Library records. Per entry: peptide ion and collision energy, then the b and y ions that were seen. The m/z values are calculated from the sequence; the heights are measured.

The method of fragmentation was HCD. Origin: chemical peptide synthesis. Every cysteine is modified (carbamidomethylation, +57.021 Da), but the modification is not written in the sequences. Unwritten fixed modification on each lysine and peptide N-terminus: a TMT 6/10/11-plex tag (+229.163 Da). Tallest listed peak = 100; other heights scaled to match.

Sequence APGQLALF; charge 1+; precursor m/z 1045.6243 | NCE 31
279.170 2 y2 | 301.207 88 b1 | 398.260 6 b2 | 455.282 13 b3 | 583.340 74 b4 | 696.424 70 b5 | 745.424 56 y7 | 767.461 100 b6
880.545 51 b7

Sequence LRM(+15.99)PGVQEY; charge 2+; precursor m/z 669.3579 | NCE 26
182.081 25 y1 | 311.124 3 y2 | 343.254 12 b1 | 400.736 4 b5^2+ | 439.182 15 y3 | 450.270 14 b6^2+ | 499.355 13 b2 | 514.300 48 b7^2+
578.821 100 b8^2+ | 646.391 16 b3 | 692.325 43 y6 | 800.465 5 b5 | 899.533 19 b6 | 995.461 6 y8 | 1027.592 13 b7

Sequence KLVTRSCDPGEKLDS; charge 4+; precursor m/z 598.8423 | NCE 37
106.050 1 y1 | 221.077 2 y2 | 294.218 4 b1^2+ | 350.760 3 b2^2+ | 352.915 2 b5^3+ | 400.294 5 b3^2+ | 435.269 3 b7^3+ | 450.818 3 b4^2+
473.611 100 b8^3+ | 487.771 1 y7^2+ | 524.969 1 b10^3+ | 567.983 3 b11^3+ | 687.069 2 b12^3+ | 691.419 4 y4 | 709.913 16 b8^2+ | 786.950 1 b10^2+
820.461 2 y5 | 851.472 3 b11^2+ | 877.483 2 y6 | 974.536 21 y7